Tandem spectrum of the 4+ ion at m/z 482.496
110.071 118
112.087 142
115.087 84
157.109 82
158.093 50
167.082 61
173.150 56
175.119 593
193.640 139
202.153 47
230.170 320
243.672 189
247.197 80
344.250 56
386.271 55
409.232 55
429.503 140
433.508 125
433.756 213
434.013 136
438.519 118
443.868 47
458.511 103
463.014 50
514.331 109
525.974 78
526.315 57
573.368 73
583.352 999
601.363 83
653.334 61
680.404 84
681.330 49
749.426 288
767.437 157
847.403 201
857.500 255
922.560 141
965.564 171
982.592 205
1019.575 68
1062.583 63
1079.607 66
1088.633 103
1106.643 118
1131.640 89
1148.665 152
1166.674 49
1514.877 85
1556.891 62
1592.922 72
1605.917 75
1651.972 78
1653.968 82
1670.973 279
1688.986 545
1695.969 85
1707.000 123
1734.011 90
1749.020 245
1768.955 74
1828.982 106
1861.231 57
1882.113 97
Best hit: [+229.1629]-RQS[+79.9663]PS[+79.9663]PSTRPIRR
Confidence in the match: 0.98
Other candidates: none
Molecular formula: C71[13C]4H134N27[15N]O27P2
Theoretical neutral mass: 1925.9553 Da
Matched intensity: 39%
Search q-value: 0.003
Fragment ions: imm. R-17 (112.087) | y1-18 (157.109) | y1-17 (158.093) | y1 (175.119) | b1(2+) (193.640) | whole tag (230.170) | b1 (386.271) | b2 (514.331) | y9-98(2+) (526.315) | b3-98 (583.352) | a3 (653.334) | b4-98 (680.404) | b3 (681.330) | b5-98 (847.403) | y8-17 (965.564) | y8 (982.592) | y10-98 (1148.665)

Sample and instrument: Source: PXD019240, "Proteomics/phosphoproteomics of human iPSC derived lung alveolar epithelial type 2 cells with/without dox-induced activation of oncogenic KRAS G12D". Species of origin: Homo sapiens. Digestion: trypsin. Instrument | Q Exactive HF-X. Multiply charged fragments may be listed at their singly charged m/z, since the data were charge-deconvoluted.